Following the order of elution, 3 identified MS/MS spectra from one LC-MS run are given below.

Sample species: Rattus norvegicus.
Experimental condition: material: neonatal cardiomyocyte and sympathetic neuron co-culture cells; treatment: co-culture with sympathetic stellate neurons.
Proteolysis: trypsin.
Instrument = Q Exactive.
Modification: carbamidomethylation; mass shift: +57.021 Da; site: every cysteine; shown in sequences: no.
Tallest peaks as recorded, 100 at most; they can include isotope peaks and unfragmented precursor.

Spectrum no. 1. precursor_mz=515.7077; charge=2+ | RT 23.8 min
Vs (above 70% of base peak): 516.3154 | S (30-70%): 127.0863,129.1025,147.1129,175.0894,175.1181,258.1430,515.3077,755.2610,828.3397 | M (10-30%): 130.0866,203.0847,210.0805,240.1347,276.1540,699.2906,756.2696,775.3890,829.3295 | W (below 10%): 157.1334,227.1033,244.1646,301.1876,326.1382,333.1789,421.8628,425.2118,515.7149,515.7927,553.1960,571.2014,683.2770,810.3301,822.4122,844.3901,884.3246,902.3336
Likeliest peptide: DSTCQYEK
Conf.: very likely
Formula: C41H63N11O18S | Monoisotopic mass: 1029.4073 Da
Peak labels: {"147.1129": "y1", "276.1540": "y2", "828.3397": "y6", "755.2610": "b6", "884.3246": "b7", "129.1025": "y1-H2O", "130.0866": "y1-NH3", "258.1430": "y2-H2O", "810.3301": "y6-H2O", "756.2696": "b6 M+1"}

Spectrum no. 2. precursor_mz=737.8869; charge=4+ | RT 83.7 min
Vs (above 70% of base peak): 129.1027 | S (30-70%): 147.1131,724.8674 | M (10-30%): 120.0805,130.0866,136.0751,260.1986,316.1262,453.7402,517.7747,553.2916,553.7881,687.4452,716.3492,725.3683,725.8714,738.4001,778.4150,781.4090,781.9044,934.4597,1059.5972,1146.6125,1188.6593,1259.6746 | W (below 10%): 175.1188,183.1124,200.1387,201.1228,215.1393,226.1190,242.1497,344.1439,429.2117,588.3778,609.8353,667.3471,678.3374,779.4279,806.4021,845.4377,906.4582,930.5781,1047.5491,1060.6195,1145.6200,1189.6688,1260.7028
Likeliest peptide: KALQEAHQQALDDLQAEEDKVNTLIK
Conf.: near certain
Formula: C126H210N36O45 | Monoisotopic mass: 2947.5251 Da
Peak labels: {"147.1131": "y1", "260.1986": "y2", "588.3778": "y5", "687.4452": "y6", "930.5781": "y8", "1059.5972": "y9", "1188.6593": "y10", "1259.6746": "y11", "200.1387": "b2", "778.4150": "b7", "453.7402": "b8++", "517.7747": "b9++", "553.2916": "b10++", "609.8353": "b11++", "667.3471": "b12++", "724.8674": "b13++", "781.4090": "b14++", "845.4377": "b15++", "129.1027": "y1-H2O", "130.0866": "y1-NH3", "183.1124": "b2-NH3", "716.3492": "b13-NH3++", "215.1393": "TL internal", "242.1497": "LQ internal", "344.1439": "LDD internal", "553.7881": "b10++ M+1", "725.3683": "b13++ M+1", "725.8714": "b13++ M+2", "781.9044": "b14++ M+1", "1189.6688": "y10 M+1"}

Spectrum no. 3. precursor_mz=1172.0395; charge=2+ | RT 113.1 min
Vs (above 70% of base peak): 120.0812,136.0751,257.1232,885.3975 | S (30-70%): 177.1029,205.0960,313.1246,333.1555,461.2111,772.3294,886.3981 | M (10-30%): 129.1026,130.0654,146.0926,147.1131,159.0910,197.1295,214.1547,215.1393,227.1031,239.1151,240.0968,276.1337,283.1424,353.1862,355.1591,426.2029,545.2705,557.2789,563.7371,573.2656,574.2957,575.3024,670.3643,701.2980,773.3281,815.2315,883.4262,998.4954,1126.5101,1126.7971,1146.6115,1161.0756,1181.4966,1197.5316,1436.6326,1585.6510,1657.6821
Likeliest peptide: GFQQILAGDYDHLPEQAFYM
Conf.: very likely
Formula: C108H151N25O32S | Monoisotopic mass: 2342.0678 Da
Peak labels: {"313.1246": "y2", "1585.6510": "y13", "885.3975": "y15++", "205.0960": "b2", "333.1555": "b3", "461.2111": "b4", "574.2957": "b5", "557.2789": "b5-NH3", "670.3643": "b6-NH3", "177.1029": "a2", "227.1031": "PE internal", "257.1232": "QQ internal", "276.1337": "FQ internal", "355.1591": "PEQ internal", "573.2656": "PEQAF internal", "120.0812": "imm F", "136.0751": "imm Y", "575.3024": "b5 M+1"}